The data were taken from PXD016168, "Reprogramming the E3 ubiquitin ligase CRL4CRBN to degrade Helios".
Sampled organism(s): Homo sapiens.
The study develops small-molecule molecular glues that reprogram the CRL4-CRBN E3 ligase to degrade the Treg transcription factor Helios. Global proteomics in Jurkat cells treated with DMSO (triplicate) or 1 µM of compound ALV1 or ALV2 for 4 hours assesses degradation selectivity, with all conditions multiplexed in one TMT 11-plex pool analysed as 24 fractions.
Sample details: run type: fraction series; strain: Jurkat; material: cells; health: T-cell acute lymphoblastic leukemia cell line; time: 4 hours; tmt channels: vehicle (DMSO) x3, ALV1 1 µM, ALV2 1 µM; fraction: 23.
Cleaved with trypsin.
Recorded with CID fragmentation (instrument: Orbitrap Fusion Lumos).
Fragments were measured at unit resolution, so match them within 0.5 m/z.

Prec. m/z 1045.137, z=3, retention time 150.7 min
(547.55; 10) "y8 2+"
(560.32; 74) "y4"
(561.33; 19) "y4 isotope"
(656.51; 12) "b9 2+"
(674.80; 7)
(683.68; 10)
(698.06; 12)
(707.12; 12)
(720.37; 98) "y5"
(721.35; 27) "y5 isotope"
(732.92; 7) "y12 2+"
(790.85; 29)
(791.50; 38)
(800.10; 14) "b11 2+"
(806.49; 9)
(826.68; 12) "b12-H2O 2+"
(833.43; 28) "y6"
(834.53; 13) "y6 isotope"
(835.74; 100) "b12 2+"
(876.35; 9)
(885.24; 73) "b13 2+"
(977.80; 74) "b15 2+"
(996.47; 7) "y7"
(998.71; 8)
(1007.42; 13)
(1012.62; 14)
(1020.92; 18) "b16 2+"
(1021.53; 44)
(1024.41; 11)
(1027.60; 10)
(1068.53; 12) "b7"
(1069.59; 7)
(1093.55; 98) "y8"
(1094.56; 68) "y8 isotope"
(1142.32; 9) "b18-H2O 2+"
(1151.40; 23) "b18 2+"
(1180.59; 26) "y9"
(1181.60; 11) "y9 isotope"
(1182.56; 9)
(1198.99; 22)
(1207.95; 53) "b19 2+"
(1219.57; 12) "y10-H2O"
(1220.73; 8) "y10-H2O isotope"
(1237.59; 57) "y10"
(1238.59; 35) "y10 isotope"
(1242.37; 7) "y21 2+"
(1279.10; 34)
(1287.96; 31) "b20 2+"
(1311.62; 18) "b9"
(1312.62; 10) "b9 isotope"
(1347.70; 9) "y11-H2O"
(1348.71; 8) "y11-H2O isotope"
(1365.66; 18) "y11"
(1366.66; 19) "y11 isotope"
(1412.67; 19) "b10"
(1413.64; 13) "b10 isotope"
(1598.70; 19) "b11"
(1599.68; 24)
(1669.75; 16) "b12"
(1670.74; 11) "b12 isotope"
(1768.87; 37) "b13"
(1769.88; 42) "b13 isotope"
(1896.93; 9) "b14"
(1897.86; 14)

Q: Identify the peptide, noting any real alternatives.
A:
1. [+229.1629]-NFC[+57.0215]GSC[+57.0215]LNETWAVQGSPYLC[+57.0215]PQC[+57.0215]R	confident, 99%